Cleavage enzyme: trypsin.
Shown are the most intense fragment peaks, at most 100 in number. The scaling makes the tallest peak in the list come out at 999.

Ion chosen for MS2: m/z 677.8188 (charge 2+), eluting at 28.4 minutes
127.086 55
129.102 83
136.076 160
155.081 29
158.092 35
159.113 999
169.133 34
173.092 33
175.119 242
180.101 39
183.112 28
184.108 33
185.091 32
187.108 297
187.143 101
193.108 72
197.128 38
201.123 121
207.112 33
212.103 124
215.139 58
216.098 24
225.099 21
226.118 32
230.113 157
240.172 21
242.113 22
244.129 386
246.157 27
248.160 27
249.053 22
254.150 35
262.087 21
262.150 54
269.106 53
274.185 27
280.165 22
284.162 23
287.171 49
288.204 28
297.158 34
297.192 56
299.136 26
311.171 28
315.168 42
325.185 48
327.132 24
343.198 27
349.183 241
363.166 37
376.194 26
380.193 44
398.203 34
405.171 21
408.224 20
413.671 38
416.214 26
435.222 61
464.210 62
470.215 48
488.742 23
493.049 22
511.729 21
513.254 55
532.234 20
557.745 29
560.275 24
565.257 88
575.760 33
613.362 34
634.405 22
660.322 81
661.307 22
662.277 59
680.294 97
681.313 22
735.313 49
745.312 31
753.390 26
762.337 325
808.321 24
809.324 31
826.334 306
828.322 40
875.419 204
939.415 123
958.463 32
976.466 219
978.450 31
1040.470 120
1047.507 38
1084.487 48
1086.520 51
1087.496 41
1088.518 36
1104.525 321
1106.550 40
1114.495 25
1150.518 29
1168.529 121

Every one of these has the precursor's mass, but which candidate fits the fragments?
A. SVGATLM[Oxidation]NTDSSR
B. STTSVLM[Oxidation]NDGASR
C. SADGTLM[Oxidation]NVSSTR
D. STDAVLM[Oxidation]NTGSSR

A; SVGATLM[Oxidation]NTDSSR. Matches among the b and y ions: 15 for A, 3 for B, 1 for C and 3 for D.

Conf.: 0.99
What each peak is:
175.119: y1 +R
262.150: y2 +S
349.183: y3 +S
464.210: y4 +D
565.257: y5 +T
826.334: y7 +M[Oxidation]N
413.671: y7(2+)
939.415: y8 +L
470.215: y8(2+)
1040.470: y9 +T
1168.529: y11 +GA
187.108: b2 +SV
244.129: b3 +G
315.168: b4 +A
416.214: b5 +T
158.092: y1-NH3
662.277: y6-NH3
762.337: y7-CH4SO
808.321: y7-H2O
875.419: y8-CH4SO
976.466: y9-CH4SO
511.729: y9-H2O(2+)
1047.507: y10-CH4SO
1104.525: y11-CH4SO
1150.518: y11-H2O
575.760: y11-H2O(2+)
226.118: b3-H2O
297.158: b4-H2O
398.203: b5-H2O
159.113: a2
287.171: a4
155.081: int. AT-H2O
173.092: int. AT
187.143: int. TL-CO
197.128: int. TL-H2O
212.103: int. GAT-H2O
215.139: int. TL
216.098: int. NT
230.113: int. GAT
262.087: int. M[Oxidation]N
343.198: int. GATL